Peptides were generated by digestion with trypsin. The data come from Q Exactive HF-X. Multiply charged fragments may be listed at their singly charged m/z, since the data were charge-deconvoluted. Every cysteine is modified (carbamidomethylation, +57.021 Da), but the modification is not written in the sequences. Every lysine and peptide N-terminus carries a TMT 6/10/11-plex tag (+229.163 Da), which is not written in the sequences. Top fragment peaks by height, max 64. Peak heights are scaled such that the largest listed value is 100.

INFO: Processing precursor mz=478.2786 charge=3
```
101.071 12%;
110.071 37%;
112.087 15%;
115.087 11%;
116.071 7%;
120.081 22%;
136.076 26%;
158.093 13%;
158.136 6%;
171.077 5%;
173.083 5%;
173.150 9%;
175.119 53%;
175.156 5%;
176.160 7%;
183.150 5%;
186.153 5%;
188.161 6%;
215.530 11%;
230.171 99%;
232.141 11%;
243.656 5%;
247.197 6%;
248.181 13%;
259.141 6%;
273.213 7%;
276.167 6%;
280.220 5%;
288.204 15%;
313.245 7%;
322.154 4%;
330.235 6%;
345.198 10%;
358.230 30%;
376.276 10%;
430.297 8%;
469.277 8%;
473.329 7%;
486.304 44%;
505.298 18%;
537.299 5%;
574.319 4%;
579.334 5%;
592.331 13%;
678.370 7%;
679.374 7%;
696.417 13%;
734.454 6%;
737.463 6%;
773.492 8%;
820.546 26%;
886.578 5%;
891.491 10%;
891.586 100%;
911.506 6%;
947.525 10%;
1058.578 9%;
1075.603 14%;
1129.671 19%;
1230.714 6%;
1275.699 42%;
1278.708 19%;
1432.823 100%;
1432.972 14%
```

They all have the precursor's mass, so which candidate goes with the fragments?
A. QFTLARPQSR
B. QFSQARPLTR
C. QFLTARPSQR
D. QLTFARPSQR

B; QFSQARPLTR. In terms of matched b and y ions, the counts are 4 for A, 10 for B, 4 for C and 3 for D.

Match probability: 0.99
Interpreted peaks: 101.071: Imm-Q, 112.087: Imm-R-NH3, 120.081: Imm-F, 158.093: y1-NH3+, 175.119: y1+, 230.171: whole tag, 243.656: y4++, 259.141: y2-NH3+, 276.167: y2+, 330.235: a1+, 358.230: b1+, 469.277: y4-NH3+, 486.304: y4+, 505.298: b2+, 574.319: b3-H2O+, 579.334: b8++, 592.331: b3+, 696.417: y6-NH3+, 911.506: y8-NH3+, 947.525: b6+, 1058.578: y9-NH3+, 1075.603: y9+, 1432.823: precursor+